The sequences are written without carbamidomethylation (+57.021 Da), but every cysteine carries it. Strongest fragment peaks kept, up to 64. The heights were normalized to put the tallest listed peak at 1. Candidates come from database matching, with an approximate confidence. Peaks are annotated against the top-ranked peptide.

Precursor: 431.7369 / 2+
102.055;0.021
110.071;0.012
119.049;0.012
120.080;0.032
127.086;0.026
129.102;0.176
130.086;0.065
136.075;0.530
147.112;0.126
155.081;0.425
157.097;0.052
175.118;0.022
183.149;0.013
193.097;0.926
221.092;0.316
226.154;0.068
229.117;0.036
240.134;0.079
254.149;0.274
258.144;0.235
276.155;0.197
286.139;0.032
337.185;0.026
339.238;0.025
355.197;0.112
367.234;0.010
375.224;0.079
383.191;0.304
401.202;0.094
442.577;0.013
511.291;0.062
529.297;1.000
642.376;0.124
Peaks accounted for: 147.112 -> y(1) +K; 276.155 -> y(2) +E; 375.224 -> y(3) +V; 529.297 -> y(5) +PG; 642.376 -> y(6) +I; 221.092 -> b(2) +GY; 129.102 -> y(1)-H2O; 130.086 -> y(1)-NH3; 258.144 -> y(2)-H2O; 511.291 -> y(5)-H2O; 193.097 -> a(2); 127.086 -> internal-PG-CO; 155.081 -> internal-PG; 157.097 -> internal-GV; 229.117 -> internal-VE; 254.149 -> internal-PGV; 286.139 -> internal-GVE; 367.234 -> internal-IPGV; 383.191 -> internal-PGVE; 102.055 -> immonium E; 136.075 -> immonium Y
Assignment: GYIPGVEK [high]
Formula: C40H63N9O12; Theoretical neutral mass: 861.4596 Da; Precursor mass error: -0.4 ppm; Bond coverage: 5 of 7; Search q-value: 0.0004; Precursor neutral mass: 861.459 Da; Residues whose order the peaks leave open: G1-Y2, P4-G5

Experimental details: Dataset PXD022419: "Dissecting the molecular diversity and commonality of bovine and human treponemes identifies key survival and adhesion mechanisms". Sample details: material: cell pellet. Protein digestion was performed with trypsin. For these measurements the instrument was Q Exactive.